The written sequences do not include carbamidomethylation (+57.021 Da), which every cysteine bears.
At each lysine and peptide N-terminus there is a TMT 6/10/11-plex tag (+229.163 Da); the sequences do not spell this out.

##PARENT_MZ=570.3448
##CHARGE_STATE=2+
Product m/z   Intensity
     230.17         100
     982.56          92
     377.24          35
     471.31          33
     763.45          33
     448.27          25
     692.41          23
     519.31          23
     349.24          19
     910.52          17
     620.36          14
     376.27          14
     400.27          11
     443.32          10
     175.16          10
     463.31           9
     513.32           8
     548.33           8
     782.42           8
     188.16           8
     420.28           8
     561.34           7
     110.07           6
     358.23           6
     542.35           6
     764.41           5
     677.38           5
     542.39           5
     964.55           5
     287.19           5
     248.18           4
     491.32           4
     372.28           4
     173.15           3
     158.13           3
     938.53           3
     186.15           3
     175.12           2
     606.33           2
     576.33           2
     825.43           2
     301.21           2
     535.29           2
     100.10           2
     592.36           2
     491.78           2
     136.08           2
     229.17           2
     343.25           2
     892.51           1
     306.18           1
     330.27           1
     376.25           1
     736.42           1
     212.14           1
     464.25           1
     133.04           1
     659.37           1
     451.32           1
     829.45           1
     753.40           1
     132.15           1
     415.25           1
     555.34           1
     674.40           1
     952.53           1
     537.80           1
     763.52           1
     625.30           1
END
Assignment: FAATGSK [99%]
Modified residues: only the fixed ones | Theoretical neutral mass: 1138.6752 Da | Precursor error: -0.1 ppm | From protein: Uncharacterized protein (NEMVEDRAFT_v1g204045, A7RYK3) | Position in protein: 300-306 | Order not fixed by the main ion series: none
Peak labels: 376.27 = y1, 463.31 = y2, 692.41 = y5, 763.45 = y6, 377.24 = b1, 448.27 = b2, 519.31 = b3, 620.36 = b4, 677.38 = b5, 764.41 = b6, 674.40 = y5-H2O, 659.37 = b5-H2O, 349.24 = a1, 420.28 = a2, 491.32 = a3, 592.36 = a4, 736.42 = a6, 561.34 = parent-H2O++, 230.17 = cleaved tag

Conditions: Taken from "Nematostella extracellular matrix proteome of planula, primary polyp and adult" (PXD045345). The sample was obtained from Nematostella vectensis. Sample details: material: decellularized mesoglea (extracellular matrix). The enzyme used for digestion was trypsin. For these measurements the instrument was Q Exactive.